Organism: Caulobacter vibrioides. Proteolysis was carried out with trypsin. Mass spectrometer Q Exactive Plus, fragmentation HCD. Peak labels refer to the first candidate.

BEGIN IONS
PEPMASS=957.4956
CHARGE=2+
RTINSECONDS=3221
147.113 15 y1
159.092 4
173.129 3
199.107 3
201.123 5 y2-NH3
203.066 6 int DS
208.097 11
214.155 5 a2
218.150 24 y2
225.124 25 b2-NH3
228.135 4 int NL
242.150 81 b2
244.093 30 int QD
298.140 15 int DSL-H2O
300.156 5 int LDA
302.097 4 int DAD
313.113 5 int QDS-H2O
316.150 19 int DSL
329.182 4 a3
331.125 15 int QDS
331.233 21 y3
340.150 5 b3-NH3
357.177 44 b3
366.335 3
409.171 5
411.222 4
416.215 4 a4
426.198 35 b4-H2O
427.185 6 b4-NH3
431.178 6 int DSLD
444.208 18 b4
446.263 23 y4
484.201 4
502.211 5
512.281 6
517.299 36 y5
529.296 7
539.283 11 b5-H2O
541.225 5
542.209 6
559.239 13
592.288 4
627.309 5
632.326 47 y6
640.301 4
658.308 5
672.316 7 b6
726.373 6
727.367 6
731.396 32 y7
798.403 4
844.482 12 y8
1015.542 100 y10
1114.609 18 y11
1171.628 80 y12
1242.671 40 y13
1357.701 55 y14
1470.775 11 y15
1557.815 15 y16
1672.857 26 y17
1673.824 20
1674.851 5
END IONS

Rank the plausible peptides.
LQDSLDAGVGNLVDADLAK
Est. probability: 99%

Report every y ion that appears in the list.
y1, y2, y3, y4, y5, y6, y7, y8, y10, y11, y12, y13, y14, y15, y16 and y17.

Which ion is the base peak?
The peak at m/z 1015.542 is y10: the last 10 residues (GNLVDADLAK), charge 1+.

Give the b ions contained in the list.
b2, b3, b4 and b6.